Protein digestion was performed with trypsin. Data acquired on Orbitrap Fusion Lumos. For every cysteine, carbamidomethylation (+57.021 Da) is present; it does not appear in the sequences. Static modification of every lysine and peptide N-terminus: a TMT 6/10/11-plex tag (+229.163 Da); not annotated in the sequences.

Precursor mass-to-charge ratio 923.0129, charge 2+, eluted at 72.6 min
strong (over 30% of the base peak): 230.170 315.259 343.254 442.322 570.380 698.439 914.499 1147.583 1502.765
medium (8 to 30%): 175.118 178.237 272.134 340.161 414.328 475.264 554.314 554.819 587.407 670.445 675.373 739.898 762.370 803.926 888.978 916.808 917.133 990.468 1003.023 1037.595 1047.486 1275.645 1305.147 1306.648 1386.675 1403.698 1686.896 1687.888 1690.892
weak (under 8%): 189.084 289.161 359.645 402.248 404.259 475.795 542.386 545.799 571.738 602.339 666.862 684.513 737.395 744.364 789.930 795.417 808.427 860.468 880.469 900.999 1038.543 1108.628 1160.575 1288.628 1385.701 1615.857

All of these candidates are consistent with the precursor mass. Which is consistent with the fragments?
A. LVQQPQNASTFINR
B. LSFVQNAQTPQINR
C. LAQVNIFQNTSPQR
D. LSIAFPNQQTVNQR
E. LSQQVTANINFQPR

The answer is A. How many b and y ions does each candidate match? 15 for A, 5 for B, 3 for C, 3 for D and 3 for E.

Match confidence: 99%
Peak assignments: y1 = 175.118, whole tag = 230.170, y2-NH3 = 272.134, y2 = 289.161, a1 = 315.259, int. PQN = 340.161, b1 = 343.254, y3 = 402.248, a2 = 414.328, b2 = 442.322, a3 = 542.386, b3 = 570.380, a4 = 670.445, b4 = 698.439, y6 = 737.395, y7 = 808.427, p-NH3++ = 914.499, b7 = 1037.595, b8 = 1108.628, y10 = 1147.583, y11 = 1275.645, y12-H2O = 1385.701, y12-NH3 = 1386.675, y12 = 1403.698, y13 = 1502.765